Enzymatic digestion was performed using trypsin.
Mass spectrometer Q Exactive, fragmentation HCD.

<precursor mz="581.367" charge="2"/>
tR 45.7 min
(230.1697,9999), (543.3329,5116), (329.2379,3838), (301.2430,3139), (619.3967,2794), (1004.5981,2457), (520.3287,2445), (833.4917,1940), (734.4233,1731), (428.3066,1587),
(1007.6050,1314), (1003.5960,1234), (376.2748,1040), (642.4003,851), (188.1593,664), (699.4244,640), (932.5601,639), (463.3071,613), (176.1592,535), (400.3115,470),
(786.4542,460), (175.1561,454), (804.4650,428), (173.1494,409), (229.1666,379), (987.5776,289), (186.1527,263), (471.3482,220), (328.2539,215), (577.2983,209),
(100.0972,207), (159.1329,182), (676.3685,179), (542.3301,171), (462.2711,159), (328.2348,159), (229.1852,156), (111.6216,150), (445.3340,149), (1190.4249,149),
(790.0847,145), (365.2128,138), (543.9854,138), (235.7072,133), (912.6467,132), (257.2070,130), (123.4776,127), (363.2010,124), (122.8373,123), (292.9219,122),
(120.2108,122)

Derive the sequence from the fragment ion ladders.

Precursor m/z = 581.367, charge = 2+, neutral mass = 1160.719 Da.

Reading the y ions from the C-terminus, with water plus a proton (19.018) as the start:
y1 376.2748: +357.2570 = K(+229.16)
y2 463.3071: +87.0323 = S
y3 520.3287: +57.0216 = G
y4 619.3967: +99.0680 = V
y5 734.4233: +115.0266 = D
y6 833.4917: +99.0684 = V
What remains between the final y ion and the whole peptide (MH+)? 328.24 = V with the terminal +229.16

b series read N-terminus first; origin at a proton (1.007):
b1 329.2379: +328.2306 = V with the terminal +229.16
b2 428.3066: +99.0687 = V
b3 543.3329: +115.0263 = D
b4 642.4003: +99.0674 = V
b5 699.4244: +57.0241 = G
b6 786.4542: +87.0298 = S
Delta mass, final b ion to full peptide (MH+ minus water): 357.26 = K(+229.16)

Match = [TMT6plex]-VVDVGSK[TMT6plex], mass (calc.) = 1160.717 Da.

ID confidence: 99%
Fragment assignments: 230.1697 = intact tag | 301.2430 = a1 | 329.2379 = b1 | 376.2748 = y1 | 400.3115 = a2 | 428.3066 = b2 | 463.3071 = y2 | 520.3287 = y3 | 543.3329 = b3 | 619.3967 = y4 | 642.4003 = b4 | 699.4244 = b5 | 734.4233 = y5 | 786.4542 = b6 | 833.4917 = y6